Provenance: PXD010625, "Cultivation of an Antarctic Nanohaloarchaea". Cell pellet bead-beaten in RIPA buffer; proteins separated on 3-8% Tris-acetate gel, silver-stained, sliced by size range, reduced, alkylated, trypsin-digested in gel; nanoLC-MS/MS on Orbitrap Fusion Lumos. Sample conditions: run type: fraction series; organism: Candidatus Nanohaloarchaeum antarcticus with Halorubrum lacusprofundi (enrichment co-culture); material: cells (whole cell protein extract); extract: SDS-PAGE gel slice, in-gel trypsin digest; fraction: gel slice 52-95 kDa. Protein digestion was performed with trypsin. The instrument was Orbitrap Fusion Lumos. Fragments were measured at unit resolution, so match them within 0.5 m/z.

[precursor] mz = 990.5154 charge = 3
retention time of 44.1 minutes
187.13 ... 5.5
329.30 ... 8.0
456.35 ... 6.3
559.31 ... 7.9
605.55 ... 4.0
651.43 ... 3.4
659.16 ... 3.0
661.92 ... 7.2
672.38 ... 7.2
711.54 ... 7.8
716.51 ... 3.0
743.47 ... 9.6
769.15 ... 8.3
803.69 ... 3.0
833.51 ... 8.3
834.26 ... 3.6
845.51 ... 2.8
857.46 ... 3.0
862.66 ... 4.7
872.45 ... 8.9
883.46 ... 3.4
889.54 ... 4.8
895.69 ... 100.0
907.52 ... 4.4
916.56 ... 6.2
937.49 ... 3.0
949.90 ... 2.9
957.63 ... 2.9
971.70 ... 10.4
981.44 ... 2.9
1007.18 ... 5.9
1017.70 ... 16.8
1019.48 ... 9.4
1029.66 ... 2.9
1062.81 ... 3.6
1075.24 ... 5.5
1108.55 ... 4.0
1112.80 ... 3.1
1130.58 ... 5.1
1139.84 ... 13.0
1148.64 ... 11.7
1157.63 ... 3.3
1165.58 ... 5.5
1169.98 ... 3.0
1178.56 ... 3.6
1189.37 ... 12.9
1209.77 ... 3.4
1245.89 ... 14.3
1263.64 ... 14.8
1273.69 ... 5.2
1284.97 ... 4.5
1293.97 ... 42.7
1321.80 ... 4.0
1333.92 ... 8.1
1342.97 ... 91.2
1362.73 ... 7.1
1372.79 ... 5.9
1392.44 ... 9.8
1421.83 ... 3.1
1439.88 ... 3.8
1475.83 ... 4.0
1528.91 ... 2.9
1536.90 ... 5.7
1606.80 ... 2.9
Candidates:
  SVVPPLVEDGRTLMLVDEFEAITEPGR - 99%
Mods: none
Error: +0.9 ppm
Matched intensity: 69%
Assignments: 895.69 -> y24+++, 1342.97 -> y24++, 1293.97 -> y23++, 1017.70 -> y18++, 1263.64 -> y11+, 1245.89 -> y22++, 1139.84 -> y20++, 1189.37 -> y21++, 1148.64 -> y10+, 1392.44 -> y25++, 743.47 -> y7+, 1019.48 -> y9+, 872.45 -> y8+, 1333.92 -> y24-H2O++, 329.30 -> y3+, 559.31 -> y5+, 672.38 -> y6+, 1362.73 -> y12+, 1075.24 -> y19++, 187.13 -> b2+, 1475.83 -> y13+, 1606.80 -> y14+